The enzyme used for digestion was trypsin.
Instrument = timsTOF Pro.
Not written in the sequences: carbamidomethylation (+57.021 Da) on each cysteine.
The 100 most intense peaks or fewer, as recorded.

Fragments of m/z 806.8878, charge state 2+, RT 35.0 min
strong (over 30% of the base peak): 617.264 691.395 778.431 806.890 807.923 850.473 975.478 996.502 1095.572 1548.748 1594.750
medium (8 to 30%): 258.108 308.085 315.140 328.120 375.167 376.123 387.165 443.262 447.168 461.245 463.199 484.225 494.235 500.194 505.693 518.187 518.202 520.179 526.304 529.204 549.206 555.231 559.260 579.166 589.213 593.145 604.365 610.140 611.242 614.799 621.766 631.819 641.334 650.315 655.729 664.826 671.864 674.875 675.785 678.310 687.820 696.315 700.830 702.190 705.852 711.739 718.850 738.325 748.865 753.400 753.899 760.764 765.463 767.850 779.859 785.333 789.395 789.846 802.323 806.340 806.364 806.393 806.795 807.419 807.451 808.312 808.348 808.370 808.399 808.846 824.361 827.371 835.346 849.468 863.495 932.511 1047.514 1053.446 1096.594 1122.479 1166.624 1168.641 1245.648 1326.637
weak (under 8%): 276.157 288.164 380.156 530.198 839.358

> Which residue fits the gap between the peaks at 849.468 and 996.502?
Observed 147.034, residue mass 147.035, matched to methionine (M) with oxidation.

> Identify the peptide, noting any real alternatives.
ASQCAVM(+15.99)ASSSSILGK
Assignment confidence: 99%
Other candidates: none

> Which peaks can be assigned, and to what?
447.168 is b4, 500.194 is b5-H2O, 518.202 is b5, 604.365 is y6, 617.264 is b6, 691.395 is y7, 718.850 is y14-H2O++, 778.431 is y8, 806.890 is precursor++, 835.346 is b8, 849.468 is y9, 996.502 is y10, 1095.572 is y11, 1326.637 is y13

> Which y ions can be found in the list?
y6, y7, y8, y9, y10, y11 and y13.

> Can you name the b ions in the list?
b4, b5, b6 and b8.

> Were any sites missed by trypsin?
No, none.